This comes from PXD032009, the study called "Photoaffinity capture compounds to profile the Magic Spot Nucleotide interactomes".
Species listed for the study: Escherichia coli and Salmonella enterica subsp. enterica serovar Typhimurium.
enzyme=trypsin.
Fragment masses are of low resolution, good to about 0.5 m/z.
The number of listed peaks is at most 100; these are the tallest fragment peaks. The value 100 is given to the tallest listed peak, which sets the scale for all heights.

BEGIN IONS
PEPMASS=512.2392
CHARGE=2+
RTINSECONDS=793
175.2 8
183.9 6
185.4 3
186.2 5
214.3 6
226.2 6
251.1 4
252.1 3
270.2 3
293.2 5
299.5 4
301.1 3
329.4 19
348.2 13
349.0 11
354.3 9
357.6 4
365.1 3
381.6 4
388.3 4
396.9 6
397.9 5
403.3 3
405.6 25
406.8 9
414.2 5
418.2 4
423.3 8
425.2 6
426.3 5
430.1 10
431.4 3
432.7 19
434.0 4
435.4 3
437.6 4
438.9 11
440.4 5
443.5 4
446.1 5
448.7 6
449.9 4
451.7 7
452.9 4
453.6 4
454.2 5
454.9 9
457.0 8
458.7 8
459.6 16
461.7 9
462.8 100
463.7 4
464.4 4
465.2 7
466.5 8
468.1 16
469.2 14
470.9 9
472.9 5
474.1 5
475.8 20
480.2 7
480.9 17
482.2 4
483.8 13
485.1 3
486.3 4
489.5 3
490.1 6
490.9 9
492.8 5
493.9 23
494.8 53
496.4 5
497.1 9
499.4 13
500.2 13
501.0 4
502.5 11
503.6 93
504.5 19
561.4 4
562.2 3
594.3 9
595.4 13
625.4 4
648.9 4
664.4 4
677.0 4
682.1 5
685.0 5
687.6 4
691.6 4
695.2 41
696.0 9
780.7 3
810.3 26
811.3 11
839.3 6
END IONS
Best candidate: VNDTMC(cam)KR - very likely
Chemical formula: C39H70N14O14S2
Mass error: +0.1 ppm
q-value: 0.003
Protein: PTS system N-acetylglucosamine-specific EIICBA component (nagE, P09323)
Protein positions: 426-433
Observed mass: 1022.464 Da
Ion assignments: 175.2 (y1), 301.1 (a3), 348.2 (y5^2), 405.6 (y6^2), 430.1 (b4), 462.8 (y7^2), 503.6 (p-H2O^2), 594.3 (y4), 695.2 (y5), 696.0 (y5+i), 810.3 (y6), 811.3 (y6+i)